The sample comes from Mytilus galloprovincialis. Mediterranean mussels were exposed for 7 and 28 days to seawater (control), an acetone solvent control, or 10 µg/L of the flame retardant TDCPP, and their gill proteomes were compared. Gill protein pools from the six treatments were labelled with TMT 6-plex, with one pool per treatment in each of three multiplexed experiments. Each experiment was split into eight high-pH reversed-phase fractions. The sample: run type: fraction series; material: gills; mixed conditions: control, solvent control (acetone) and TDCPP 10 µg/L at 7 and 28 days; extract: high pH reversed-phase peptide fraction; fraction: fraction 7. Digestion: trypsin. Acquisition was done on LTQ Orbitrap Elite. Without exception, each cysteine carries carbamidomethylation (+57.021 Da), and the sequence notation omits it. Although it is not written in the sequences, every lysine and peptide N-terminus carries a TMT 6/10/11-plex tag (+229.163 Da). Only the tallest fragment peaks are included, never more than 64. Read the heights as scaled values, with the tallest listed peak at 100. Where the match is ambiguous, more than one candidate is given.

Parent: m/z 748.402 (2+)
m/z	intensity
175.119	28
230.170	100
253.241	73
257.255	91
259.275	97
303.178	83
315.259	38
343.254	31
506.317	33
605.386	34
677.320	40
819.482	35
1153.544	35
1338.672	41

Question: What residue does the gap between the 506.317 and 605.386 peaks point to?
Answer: The gap amounts to 99.069; the matching residue is valine (V) at residue mass 99.068.

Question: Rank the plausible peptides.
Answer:
1. IYVVDTGTDQR, 99%

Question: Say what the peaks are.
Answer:
230.170: intact tag
303.178: y(2)
677.320: y(6)
315.259: a(1)
1153.544: y(10)
819.482: b(5)
605.386: b(3)
506.317: b(2)
343.254: b(1)
175.119: y(1)

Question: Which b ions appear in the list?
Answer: b1, b2, b3 and b5.

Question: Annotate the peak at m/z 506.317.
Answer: m/z 506.317 is due to b(2), that is, the first 2 residues (IY), charge 1+.

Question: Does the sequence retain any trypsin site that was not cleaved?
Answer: No missed cleavages.